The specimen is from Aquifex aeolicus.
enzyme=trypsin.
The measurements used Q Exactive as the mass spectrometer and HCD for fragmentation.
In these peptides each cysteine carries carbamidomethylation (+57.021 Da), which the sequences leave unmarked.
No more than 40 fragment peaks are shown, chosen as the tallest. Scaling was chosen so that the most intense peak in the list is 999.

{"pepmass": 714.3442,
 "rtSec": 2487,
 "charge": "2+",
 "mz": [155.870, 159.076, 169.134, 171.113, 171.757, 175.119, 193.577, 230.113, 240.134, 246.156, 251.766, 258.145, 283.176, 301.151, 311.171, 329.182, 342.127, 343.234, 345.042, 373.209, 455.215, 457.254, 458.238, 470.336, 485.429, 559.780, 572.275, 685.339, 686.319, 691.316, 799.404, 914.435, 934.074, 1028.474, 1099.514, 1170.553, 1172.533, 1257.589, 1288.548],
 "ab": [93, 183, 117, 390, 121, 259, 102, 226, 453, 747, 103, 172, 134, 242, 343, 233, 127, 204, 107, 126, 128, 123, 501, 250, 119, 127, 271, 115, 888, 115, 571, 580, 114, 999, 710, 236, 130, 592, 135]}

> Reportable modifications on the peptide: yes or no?
None to report.

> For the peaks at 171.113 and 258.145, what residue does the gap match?
That is a gap of 87.032, so it matches serine (S) (residue mass 87.032).

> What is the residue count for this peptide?
It has 14 residues.

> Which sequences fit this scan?
AVSAANDINDPNAR
Match confidence: very strong, 99%

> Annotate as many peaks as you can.
159.076 SA internal
171.113 b2
175.119 y1
230.113 SAA internal
240.134 b3-H2O
246.156 y2
258.145 b3
311.171 b4-H2O
329.182 b4
457.254 y4
572.275 y5
686.319 y6
799.404 y7
914.435 y8
1028.474 y9
1099.514 y10
1170.553 y11
1257.589 y12

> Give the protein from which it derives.
Flagellin (flaA, O67803), residues 96 to 109.

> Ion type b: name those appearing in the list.
b2, b3 and b4.